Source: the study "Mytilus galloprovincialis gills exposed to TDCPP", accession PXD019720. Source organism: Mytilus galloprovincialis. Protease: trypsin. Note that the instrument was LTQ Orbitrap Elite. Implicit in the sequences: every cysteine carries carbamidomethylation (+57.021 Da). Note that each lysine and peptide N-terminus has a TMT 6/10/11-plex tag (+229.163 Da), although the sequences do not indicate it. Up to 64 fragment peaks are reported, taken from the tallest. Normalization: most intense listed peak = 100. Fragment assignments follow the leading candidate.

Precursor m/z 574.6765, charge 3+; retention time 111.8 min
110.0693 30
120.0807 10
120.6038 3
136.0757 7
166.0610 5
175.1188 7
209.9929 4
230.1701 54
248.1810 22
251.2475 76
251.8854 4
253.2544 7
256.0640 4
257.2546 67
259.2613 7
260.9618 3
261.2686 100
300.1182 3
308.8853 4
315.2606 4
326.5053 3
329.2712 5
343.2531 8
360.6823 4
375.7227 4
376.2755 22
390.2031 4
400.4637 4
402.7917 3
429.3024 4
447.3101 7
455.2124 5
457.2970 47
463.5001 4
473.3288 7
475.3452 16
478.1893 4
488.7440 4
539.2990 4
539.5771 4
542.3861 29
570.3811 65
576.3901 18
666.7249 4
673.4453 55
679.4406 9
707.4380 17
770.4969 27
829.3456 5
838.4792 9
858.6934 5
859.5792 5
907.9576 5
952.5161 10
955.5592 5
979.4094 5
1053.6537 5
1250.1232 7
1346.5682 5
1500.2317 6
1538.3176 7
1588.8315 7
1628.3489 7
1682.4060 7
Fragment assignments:
m/z 110.0693: immonium H
m/z 230.1701: cleaved tag
m/z 315.2606: a1
m/z 343.2531: b1
m/z 376.2755: y1
m/z 429.3024: a2
m/z 457.2970: b2
m/z 475.3452: y2
m/z 542.3861: a3
m/z 570.3811: b3
m/z 576.3901: y3
m/z 673.4453: y4
m/z 679.4406: a4
m/z 707.4380: b4
m/z 770.4969: y5
m/z 838.4792: b5
m/z 952.5161: b6
Best candidate: LNIHMNPPTVK (prob. 99%)
Precursor error: +0.7 ppm
Taxon: Mytilus galloprovincialis